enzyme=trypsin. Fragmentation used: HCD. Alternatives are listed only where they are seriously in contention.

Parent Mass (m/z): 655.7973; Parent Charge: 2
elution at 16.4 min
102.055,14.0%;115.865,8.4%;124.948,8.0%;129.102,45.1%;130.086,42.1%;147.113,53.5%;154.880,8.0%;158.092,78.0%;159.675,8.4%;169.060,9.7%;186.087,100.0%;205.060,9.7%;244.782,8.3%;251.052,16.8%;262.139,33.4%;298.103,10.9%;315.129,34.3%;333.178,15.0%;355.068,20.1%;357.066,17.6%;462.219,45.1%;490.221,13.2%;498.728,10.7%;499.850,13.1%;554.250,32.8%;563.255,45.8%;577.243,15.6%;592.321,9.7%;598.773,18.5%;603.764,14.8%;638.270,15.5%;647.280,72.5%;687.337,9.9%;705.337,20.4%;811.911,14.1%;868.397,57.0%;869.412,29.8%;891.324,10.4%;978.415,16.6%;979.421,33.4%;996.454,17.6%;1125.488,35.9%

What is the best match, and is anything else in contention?
1. NAEQYKDQ[Deamidated]ADK (near certain, 99%)

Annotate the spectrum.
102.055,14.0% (E immonium);115.865,8.4% (none);124.948,8.0% (none);129.102,45.1% (y1-H2O);130.086,42.1% (y1-NH3);147.113,53.5% (y1);154.880,8.0% (none);158.092,78.0% (a2);159.675,8.4% (none);169.060,9.7% (b2-NH3);186.087,100.0% (b2);205.060,9.7% (none);244.782,8.3% (none);251.052,16.8% (none);262.139,33.4% (y2);298.103,10.9% (b3-NH3);315.129,34.3% (b3);333.178,15.0% (y3);355.068,20.1% (none);357.066,17.6% (none);462.219,45.1% (y4);490.221,13.2% (y8-NH3++);498.728,10.7% (y8++);499.850,13.1% (none);554.250,32.8% (y9-H2O++);563.255,45.8% (y9++);577.243,15.6% (y5);592.321,9.7% (none);598.773,18.5% (y10++);603.764,14.8% (none);638.270,15.5% (none);647.280,72.5% (parent-NH3++);687.337,9.9% (y6-H2O);705.337,20.4% (y6);811.911,14.1% (none);868.397,57.0% (y7);869.412,29.8% (none);891.324,10.4% (none);978.415,16.6% (b8);979.421,33.4% (y8-NH3);996.454,17.6% (y8);1125.488,35.9% (y9)

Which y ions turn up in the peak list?
y1, y2, y3, y4, y5, y6, y7, y8, y9 and y10.

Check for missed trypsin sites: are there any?
Uncut after K6; total 1.

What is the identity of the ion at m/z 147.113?
The ion y1 gives the peak at m/z 147.113; it corresponds to the last residue (K), charge 1+.

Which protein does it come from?
Myosin-9 (MYH9, P35579), residues 1857 to 1867.